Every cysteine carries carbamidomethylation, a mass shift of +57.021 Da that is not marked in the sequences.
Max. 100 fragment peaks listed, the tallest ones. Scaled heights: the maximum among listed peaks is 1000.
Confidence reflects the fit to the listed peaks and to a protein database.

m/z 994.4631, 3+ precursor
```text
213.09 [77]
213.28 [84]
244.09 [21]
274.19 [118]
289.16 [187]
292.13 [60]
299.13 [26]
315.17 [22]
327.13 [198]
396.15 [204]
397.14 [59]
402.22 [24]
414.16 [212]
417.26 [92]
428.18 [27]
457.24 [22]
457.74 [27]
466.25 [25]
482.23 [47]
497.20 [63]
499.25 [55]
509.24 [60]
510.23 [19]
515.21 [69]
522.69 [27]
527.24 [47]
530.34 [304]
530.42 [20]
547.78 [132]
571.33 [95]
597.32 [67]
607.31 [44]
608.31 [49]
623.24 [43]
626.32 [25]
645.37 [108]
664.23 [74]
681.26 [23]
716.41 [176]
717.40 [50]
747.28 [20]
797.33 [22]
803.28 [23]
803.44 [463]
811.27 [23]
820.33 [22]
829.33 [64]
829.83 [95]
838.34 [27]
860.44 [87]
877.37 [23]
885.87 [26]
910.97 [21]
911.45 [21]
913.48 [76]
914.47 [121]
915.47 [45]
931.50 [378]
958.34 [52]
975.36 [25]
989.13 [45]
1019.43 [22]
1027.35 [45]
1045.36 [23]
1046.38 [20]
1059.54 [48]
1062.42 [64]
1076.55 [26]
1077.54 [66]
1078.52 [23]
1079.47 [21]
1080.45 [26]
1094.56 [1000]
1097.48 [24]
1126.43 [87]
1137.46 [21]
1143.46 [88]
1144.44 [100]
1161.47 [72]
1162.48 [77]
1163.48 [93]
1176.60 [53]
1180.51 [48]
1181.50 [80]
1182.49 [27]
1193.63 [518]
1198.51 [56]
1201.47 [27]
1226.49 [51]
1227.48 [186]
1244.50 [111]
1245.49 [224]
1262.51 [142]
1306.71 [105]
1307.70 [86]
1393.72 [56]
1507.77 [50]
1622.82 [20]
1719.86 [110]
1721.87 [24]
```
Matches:
- QDGGGEHM(ox)FSVTPDNSLVYQSADLKGGR (prob. 99%)
Modified residues: oxidation on M8
Matched intensity: 74%
Bonds covered: 17 of 27
Precursor neutral mass: 2980.367 Da
Order taken from the database: Q1-D2, G3-H7, S10-V11, D14-S16, G26-R28
Annotation: 213.09 int PD, 244.09 b2, 289.16 y3, 292.13 int YQ, 315.17 int NSL, 327.13 int PDN, 397.14 b5-H2O, 402.22 y8(2+), 414.16 int PDNS, 417.26 y4, 428.18 int TPDN, 457.24 y9-H2O(2+), 457.74 y9-NH3(2+), 466.25 y9(2+), 522.69 b10-H2O(2+), 527.24 int PDNSL, 530.34 y5, 547.78 y10(2+), 597.32 y11(2+), 623.24 b12-NH3(2+), 626.32 int PDNSLV, 645.37 y6, 664.23 b7-NH3, 681.26 b7, 716.41 y7, 803.44 y8, 811.27 b8-NH3, 829.33 b16-H2O(2+), 829.83 b16-NH3(2+), 838.34 b16(2+), 860.44 y16(2+), 885.87 b17-H2O(2+), 910.97 y17(2+), 913.48 y9-H2O, 914.47 y9-NH3, 931.50 y9, 958.34 b9-NH3, 975.36 b9, 1045.36 b10-NH3, 1076.55 y10-H2O, 1077.54 y20(2+), 1094.56 y10, 1143.46 b11-H2O, 1144.44 b11-NH3, 1161.47 b11, 1162.48 b11 isotope, 1163.48 b11 2nd isotope, 1176.60 y11-NH3, 1193.63 y11, 1198.51 b12-CH4SO, 1244.50 b12-H2O, 1245.49 b12-NH3, 1262.51 b12, 1306.71 y12, 1622.82 y15, 1719.86 y16

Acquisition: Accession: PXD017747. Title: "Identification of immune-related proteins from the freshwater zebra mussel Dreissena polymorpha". Sample species: Dreissena polymorpha. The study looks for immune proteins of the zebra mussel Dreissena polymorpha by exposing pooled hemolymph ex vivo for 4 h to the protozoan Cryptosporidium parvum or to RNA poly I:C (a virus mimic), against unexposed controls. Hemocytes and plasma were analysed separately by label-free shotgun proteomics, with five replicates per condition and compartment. Cleavage enzyme: trypsin. Tandem mass spectra were obtained on Q Exactive HF.